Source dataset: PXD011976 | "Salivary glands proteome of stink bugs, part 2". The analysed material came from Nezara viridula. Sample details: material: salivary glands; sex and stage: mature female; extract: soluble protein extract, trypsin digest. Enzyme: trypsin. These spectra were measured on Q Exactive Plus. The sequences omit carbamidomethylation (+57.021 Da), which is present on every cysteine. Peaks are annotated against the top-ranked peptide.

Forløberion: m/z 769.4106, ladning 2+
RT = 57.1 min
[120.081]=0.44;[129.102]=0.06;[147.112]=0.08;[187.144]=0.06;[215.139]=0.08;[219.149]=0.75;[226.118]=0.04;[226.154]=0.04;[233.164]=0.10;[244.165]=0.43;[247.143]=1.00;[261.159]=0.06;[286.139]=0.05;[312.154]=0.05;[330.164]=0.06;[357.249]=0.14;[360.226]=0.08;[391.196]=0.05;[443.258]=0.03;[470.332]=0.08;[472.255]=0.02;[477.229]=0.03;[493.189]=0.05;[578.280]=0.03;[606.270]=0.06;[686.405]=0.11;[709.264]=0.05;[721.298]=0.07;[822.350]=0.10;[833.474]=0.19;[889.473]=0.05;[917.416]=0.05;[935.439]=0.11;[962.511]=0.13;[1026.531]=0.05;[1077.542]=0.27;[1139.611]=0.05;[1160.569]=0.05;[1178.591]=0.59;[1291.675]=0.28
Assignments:
mz,ion
147.112,y1 +K
244.165,y2 +P
357.249,y3 +L
470.332,y4 +L
686.405,y6 +TD
833.474,y7 +F
962.511,y8 +E
1077.542,y9 +D
1178.591,y10 +T
1291.675,y11 +I
247.143,b2 +VF
360.226,b3 +I
129.102,y1-H2O
226.154,y2-H2O
219.149,a2
187.144,int(IT-CO)
215.139,int(IT)
233.164,int(FI-CO)
261.159,int(FI)
312.154,int(ITD-H2O)
330.164,int(ITD)
493.189,int(TDEF)
120.081,Imm-F
Rank 1: VFITDEFTDLLPK - 99%
PTMs: none
Chemical formula: C73H112N14O22
Error: -0.6 ppm
Share of listed intensity explained: 85%
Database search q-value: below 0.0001
Measured neutral mass: 1536.807 Da
Stretches of unproven order: V1-F2, T8-D9